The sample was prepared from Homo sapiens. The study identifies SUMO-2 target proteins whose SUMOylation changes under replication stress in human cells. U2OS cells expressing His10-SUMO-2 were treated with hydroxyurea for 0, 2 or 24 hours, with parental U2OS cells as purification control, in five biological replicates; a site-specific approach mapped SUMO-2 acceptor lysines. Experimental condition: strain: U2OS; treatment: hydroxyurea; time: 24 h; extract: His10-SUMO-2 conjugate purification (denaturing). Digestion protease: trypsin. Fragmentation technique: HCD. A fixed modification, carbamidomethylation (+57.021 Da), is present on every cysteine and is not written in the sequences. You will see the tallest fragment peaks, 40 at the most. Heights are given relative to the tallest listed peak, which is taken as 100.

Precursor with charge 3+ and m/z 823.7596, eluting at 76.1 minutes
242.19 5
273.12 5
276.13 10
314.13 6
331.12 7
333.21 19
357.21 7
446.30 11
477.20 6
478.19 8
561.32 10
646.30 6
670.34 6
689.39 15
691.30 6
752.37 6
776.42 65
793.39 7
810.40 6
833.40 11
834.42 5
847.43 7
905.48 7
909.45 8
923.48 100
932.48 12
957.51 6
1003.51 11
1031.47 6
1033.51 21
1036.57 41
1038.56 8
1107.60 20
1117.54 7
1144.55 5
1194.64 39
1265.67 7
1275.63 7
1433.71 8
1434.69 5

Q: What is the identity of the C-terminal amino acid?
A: K, that is, lysine.

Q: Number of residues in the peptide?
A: The peptide has 23 residues.

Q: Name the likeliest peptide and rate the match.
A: LKDPSEYVANSASALFSQDISVK
Conf.: confident, 99%

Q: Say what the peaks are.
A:
242.19: b2
273.12: int ANS
314.13: int PSE
331.12: int SQD
333.21: y3
357.21: b3
446.30: y4
477.20: int PSEY
478.19: int FSQD
561.32: y5
670.34: b6
689.39: y6
776.42: y7
833.40: b7
847.43: b16++
905.48: y8-H2O
923.48: y8
932.48: b8
1003.51: b9
1036.57: y9
1107.60: y10
1117.54: b10
1194.64: y11
1265.67: y12
1275.63: b12
1433.71: b14

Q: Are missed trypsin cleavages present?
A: Cleavage did not occur after K2; the total is 1.